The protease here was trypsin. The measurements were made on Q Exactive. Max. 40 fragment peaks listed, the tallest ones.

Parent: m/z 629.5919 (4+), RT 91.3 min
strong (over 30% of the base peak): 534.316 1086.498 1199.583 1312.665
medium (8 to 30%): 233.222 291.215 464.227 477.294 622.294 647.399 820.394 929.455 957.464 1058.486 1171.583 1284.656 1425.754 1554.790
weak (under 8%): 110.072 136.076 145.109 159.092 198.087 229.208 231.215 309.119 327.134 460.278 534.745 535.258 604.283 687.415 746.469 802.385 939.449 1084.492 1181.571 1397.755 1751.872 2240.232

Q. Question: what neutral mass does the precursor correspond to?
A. 2514.338 Da, which is the difference m/z − 1.00728 multiplied by 4.

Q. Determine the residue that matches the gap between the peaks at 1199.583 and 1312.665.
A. It works out to 113.082, which fits leucine or isoleucine (L/I) (residue mass 113.084).

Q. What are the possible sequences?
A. (+144.10)-GFDASPTHELLIEQSVLGWK(+144.10)
Confidence in the match: 0.99

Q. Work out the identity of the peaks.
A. [(1086.50, "b9"), (1199.58, "b10"), (1312.67, "b11"), (534.32, "y3"), (647.40, "y4"), (291.22, "y1"), (957.46, "b8"), (477.29, "y2"), (1554.79, "b13"), (1425.75, "b12"), (464.23, "b3"), (1171.58, "a10"), (820.39, "b7"), (622.29, "b5"), (929.46, "a8"), (110.07, "imm H"), (1751.87, "b15-H2O"), (802.39, "b7-H2O"), (939.45, "b8-H2O"), (604.28, "b5-H2O"), (535.26, "b4"), (159.09, "imm W"), (1181.57, "b10-H2O"), (145.11, "intact tag"), (746.47, "y5"), (1397.76, "a12"), (534.75, "b9-H2O++")]

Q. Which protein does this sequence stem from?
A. Carbamoyl phosphate synthase large chain (carB, Q59599), residues 195 to 214; it is shared, with other genes numbering 1.

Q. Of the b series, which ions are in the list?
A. b3, b4, b5, b7, b8, b9, b10, b11, b12 and b13.

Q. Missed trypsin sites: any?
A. No missed cleavages.

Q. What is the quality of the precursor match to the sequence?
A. The calculated m/z is 629.5913, so the error is +0.9 ppm.